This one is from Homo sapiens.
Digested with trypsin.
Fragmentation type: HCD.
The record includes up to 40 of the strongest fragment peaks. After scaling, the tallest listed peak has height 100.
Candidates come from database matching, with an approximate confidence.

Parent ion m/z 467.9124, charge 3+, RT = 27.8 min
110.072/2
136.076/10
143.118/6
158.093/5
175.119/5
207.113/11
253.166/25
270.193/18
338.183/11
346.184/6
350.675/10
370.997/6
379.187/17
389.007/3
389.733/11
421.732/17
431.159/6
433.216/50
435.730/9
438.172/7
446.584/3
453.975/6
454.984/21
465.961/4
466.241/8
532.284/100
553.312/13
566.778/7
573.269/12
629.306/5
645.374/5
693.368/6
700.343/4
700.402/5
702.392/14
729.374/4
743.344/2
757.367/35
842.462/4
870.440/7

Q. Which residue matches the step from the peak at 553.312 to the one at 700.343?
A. The residue mass of methionine (M) with oxidation is 147.035, which matches the gap of 147.031.

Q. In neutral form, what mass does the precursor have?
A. It comes to 1400.715 Da, via (m/z − 1.00728) × 3.

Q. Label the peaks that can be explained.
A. y1-NH3 (158.093), y1 (175.119), b2-NH3 (253.166), b2 (270.193), y3 (346.184), b6++ (350.675), b7++ (379.187), int PGEM[+15.9949] (431.159), y4 (433.216), b8++ (435.730), prec-CH4SO+++ (446.584), y5 (532.284), b5 (553.312), y11++ (566.778), y6 (645.374), b7-CH4SO (693.368), b6 (700.343), y7 (702.392), a7 (729.374), b7 (757.367), a8 (842.462), b8 (870.440)

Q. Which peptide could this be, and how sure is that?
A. LRPGEM[+15.9949]GIVSNGR
Chance of being right: 99%

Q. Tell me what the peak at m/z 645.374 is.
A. At m/z 645.374 the ion is y6, which denotes the last 6 residues (IVSNGR), charge 1+.

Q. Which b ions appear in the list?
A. b2, b5, b6, b7 and b8.